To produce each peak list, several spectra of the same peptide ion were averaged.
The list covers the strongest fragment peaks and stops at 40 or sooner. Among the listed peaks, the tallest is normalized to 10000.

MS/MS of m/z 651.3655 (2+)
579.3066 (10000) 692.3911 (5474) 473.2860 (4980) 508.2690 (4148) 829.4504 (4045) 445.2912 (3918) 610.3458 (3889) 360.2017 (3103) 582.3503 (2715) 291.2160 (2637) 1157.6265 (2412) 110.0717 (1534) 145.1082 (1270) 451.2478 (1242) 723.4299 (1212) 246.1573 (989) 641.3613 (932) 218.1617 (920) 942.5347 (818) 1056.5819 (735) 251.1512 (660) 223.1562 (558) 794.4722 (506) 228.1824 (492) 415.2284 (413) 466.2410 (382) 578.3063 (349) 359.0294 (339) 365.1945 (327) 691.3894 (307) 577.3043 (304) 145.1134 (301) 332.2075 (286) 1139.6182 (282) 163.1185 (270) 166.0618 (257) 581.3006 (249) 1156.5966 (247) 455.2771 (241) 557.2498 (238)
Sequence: (itraq4)-TNLHIAGC(cam)K(itraq4) [high, 99%]
Calculated mass: 1300.7165 Da | Matched intensity: 88% | Bonds covered: 8 of 8 | Order not shown by the fragments: none
What each peak is: 291.2160 y1, 451.2478 y2, 508.2690 y3, 579.3066 y4, 692.3911 y5, 829.4504 y6, 415.2284 y6++, 942.5347 y7, 1056.5819 y8, 246.1573 b1, 360.2017 b2, 473.2860 b3, 610.3458 b4, 723.4299 b5, 794.4722 b6, 455.2771 b3-H2O, 218.1617 a1, 332.2075 a2, 445.2912 a3, 582.3503 a4, 223.1562 LH-CO internal, 251.1512 LH internal, 365.1945 NLH internal, 110.0717 H immonium, 145.1082 tag ion

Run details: The sample under study is from Plasmodium falciparum. Note that fragmentation was by HCD.